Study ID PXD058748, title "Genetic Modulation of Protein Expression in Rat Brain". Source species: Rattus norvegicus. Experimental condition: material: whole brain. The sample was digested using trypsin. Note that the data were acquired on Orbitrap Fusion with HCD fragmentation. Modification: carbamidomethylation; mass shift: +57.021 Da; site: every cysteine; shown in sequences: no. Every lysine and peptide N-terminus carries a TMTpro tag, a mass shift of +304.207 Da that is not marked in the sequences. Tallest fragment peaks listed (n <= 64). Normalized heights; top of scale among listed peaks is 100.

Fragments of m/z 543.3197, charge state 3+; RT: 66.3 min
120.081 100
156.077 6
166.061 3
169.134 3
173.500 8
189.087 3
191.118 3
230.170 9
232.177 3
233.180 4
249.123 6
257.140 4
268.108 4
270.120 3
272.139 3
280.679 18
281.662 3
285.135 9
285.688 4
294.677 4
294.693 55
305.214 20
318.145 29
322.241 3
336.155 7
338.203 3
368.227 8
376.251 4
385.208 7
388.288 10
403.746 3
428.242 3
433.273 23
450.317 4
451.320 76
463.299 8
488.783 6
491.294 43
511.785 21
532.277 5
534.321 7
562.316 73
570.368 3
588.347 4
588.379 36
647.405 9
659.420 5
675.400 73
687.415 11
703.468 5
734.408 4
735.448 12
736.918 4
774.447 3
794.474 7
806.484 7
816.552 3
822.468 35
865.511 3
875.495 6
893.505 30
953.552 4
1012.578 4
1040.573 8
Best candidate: QELFAFHK
Confidence: 99%
Modifications: only the fixed ones
Elemental formula: C65[13C]14H120N14[15N]4O18
Bonds covered: 7 of 7
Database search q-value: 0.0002
Organism: Rattus norvegicus
Peaks accounted for: 120.08 = imm(F), 451.32 = y1, 562.32 = b2, 675.40 = b3, 294.69 = y2(2+), 588.38 = y2, 822.47 = b4, 893.51 = b5, 433.27 = b1, 305.21 = cleaved tag, 735.45 = y3, 647.41 = a3, 285.14 = int. FH, 1040.57 = b6, 368.23 = y3(2+), 806.48 = y4, 534.32 = a2, 794.47 = a4, 875.50 = b5-H2O, 953.55 = y5, 257.14 = int. FH-CO, 1012.58 = a6, 403.75 = y4(2+), 570.37 = y2-H2O, 865.51 = a5